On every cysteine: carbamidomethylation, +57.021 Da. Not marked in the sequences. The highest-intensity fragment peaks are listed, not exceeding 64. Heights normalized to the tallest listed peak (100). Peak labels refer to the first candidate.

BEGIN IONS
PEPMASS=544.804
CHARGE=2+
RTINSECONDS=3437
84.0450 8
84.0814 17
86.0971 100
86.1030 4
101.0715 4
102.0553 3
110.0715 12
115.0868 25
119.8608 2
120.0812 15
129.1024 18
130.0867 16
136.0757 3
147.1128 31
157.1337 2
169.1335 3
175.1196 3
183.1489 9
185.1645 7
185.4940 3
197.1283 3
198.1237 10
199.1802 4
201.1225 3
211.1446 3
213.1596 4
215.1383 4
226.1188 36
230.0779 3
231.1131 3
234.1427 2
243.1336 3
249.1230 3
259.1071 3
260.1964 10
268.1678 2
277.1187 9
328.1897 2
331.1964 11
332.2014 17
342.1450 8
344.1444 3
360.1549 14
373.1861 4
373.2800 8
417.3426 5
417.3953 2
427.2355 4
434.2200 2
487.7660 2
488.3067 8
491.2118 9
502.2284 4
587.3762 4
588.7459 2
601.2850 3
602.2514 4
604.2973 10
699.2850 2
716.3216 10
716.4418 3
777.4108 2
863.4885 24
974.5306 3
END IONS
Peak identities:
  86.0971 immonium L/I
  226.1188 b2
  147.1128 y1
  863.4885 y7
  129.1024 y1-H2O
  84.0814 immonium K-NH3
  130.0867 y1-NH3
  120.0812 immonium F
  260.1964 y2
  198.1237 a2
  716.3216 b6
  277.1187 int FE
  491.2118 int FEVD
  373.2800 y3
  488.3067 y4
  84.0450 immonium E-H2O
  587.3762 y5
  502.2284 b4
  373.1861 b3
  101.0715 immonium Q
  102.0553 immonium E
  259.1071 int FE-H2O
  249.1230 int FE-CO
  344.1444 int EVD
  487.7660 y8-NH3++
Interpretation: PQFEVDIIK
How sure: 0.99
Molecular formula: C51H81N11O15
Share of listed intensity explained: 64%
Backbone bonds with an ion: 7 of 8
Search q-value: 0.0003
Measured neutral mass: 1087.593 Da

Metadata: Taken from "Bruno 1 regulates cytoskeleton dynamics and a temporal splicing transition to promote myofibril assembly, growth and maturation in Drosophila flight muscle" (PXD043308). The sample was sourced from Drosophila melanogaster. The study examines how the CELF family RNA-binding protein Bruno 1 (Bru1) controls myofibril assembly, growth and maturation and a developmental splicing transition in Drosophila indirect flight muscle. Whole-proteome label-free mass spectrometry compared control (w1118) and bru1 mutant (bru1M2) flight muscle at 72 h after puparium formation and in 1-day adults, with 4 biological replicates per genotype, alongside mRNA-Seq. Proteolysis: trypsin. Mass spectrometer: Q Exactive HF. Fragmentation method: HCD.